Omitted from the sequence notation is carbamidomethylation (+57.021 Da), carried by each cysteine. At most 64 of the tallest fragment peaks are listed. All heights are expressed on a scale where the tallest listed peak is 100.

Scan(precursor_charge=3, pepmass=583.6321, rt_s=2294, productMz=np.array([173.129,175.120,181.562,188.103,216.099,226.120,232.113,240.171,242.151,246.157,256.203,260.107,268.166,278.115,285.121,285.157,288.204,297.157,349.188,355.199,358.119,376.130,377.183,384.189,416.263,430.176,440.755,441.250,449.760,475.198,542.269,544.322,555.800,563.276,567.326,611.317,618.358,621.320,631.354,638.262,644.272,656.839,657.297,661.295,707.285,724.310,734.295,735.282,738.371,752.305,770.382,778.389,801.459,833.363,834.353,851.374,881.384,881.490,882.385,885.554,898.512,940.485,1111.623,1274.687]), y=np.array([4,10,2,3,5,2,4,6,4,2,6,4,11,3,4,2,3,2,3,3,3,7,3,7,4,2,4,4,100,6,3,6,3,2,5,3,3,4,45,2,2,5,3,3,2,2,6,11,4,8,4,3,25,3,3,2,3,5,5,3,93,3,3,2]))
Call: NTCVYGGVPK[Acetyl]SQQIR
Match confidence: almost certain
Other contenders: nothing close
PTMs: acetylation on K10
Theoretical neutral mass: 1747.8676 Da
Mass error: +4.0 ppm
Explained intensity: 81%
Protein match: ATP-dependent RNA helicase DBP2 (DBP2, P24783)
Neutral mass: 1747.874 Da
Assignments: {"y_7 2+": 449.760, "y_7": 898.512, "y_5": 631.354, "y_6": 801.459, "b_7-NH3": 735.282, "int(PK[Acetyl])": 268.166, "y_1": 175.120, "b_7": 752.305, "b_3": 376.130, "b_7-H2O": 734.295, "y_4": 544.322, "b_4": 475.198, "int(PK[Acetyl]-CO)": 240.171, "b_2": 216.099, "y_7-NH3": 881.490, "int(CV-CO)": 232.113, "int(CV)": 260.107, "y_3": 416.263, "y_7-NH3 2+": 441.250, "y_7-H2O 2+": 440.755, "int(QI)": 242.151, "y_2": 288.204, "b_8-NH3": 834.353, "int(PK[Acetyl]S)": 355.199, "b_3-H2O": 358.119, "int(PK[Acetyl]SQQ)": 611.317, "int(YGG)": 278.115, "y_10": 1111.623, "a_2": 188.103, "int(VYGG)": 377.183, "b_8-H2O": 833.363, "y_11": 1274.687, "a_7": 724.310, "b_5": 638.262, "b_8": 851.374}

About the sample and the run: Derived from Saccharomyces cerevisiae. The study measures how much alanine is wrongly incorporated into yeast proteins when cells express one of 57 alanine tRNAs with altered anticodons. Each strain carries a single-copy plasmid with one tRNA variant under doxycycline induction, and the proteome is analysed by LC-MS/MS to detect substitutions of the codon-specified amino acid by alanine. Recorded for this sample: material: cells; medium: medium lacking leucine and uracil. Digestion protease: trypsin. Acquisition: HCD on Orbitrap Eclipse.